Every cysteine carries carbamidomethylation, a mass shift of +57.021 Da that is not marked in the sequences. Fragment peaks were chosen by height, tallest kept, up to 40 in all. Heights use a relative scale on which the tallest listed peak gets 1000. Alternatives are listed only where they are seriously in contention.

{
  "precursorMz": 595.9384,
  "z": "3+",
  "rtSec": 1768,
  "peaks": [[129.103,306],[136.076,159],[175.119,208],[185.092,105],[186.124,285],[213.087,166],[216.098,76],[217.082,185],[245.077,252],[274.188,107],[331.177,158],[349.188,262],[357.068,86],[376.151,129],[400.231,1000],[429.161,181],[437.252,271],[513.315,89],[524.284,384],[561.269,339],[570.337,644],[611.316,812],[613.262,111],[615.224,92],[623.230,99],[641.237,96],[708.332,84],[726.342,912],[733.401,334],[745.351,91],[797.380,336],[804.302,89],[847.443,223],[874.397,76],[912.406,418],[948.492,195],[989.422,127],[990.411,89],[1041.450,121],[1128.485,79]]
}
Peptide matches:
1) GKYPDPSEDADSSYVR (prob. 0.99)
Calculated mass: 1784.7853 Da; Precursor neutral mass: 1784.793 Da; Order not shown by the fragments: G1-K2, P4-D5
Fragment annotation:
mz,ion
726.342,y6
611.316,y5
912.406,y8
524.284,y4
561.269,b5
797.380,y7
186.124,b2
437.252,y3
349.188,b3
245.077,internal ED
175.119,y1
217.082,internal SE
429.161,internal DPSE
213.087,internal PD
136.076,immonium Y
331.177,b3-H2O
376.151,internal YPD
989.422,b9
1041.450,y9
274.188,y2
185.092,internal PS
615.224,internal PSEDAD
745.351,b7
708.332,y6-H2O
1128.485,y10
874.397,b8

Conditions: Taxon: Homo sapiens. Protein cleavage by trypsin. Peptides were fragmented with HCD.